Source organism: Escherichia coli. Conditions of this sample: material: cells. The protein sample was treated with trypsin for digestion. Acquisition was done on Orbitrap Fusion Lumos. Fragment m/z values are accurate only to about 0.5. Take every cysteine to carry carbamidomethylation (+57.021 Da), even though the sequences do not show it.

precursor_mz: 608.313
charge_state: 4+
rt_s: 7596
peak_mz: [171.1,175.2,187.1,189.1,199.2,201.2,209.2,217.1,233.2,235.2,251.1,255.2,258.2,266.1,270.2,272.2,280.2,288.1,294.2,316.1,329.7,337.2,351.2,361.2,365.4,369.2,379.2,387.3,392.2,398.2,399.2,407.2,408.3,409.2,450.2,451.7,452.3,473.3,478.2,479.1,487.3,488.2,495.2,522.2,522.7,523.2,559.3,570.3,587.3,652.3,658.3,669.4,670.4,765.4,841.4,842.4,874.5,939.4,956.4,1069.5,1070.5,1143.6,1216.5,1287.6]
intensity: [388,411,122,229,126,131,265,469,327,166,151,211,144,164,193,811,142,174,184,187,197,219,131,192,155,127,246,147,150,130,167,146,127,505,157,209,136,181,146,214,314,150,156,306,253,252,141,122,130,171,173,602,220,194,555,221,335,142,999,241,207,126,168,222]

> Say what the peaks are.
175.2: y1; 272.2: y2; 409.2: y3; 522.2: y4; 669.4: y5; 841.4: y7; 956.4: y8; 1069.5: y9; 1216.5: y10; 1287.6: y11; 171.1: b2; 258.2: b3; 387.3: b4; 1143.6: b11; 255.2: y2-NH3; 392.2: y3-NH3; 652.3: y5-NH3; 939.4: y8-NH3; 369.2: b4-H2O; 670.4: y5 M+1; 842.4: y7 M+1; 1070.5: y9 M+1

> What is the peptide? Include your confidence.
VASEVAHQLHAAFLDGDFLHPR
Estimated confidence: 99%